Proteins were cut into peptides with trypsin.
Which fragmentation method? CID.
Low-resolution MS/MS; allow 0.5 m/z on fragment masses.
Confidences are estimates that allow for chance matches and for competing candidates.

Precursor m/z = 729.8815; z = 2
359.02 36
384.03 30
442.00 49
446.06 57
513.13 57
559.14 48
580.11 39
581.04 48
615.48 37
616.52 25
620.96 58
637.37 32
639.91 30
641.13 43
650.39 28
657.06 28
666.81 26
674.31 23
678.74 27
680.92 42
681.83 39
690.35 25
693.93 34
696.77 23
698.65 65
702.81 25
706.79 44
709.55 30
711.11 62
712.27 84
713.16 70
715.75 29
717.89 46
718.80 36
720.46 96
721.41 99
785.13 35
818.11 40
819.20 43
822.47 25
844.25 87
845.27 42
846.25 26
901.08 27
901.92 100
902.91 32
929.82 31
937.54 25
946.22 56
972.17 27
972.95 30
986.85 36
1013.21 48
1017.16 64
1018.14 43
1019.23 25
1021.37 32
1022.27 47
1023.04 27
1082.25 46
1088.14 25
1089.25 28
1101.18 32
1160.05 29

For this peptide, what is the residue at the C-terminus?
R, that is, arginine.

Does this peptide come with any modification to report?
No, none.

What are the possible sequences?
DLAAAAQSGDLSALR
Assignment confidence: 99%

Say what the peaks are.
359.02 is y3, 442.00 is b5, 446.06 is y4, 513.13 is b6, 559.14 is y5, 580.11 is y12 2+, 641.13 is b7, 657.06 is y6-NH3, 674.31 is y6, 720.46 is parent-H2O 2+, 785.13 is b9, 818.11 is y8, 946.22 is y9, 1013.21 is b11

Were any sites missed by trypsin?
No, none.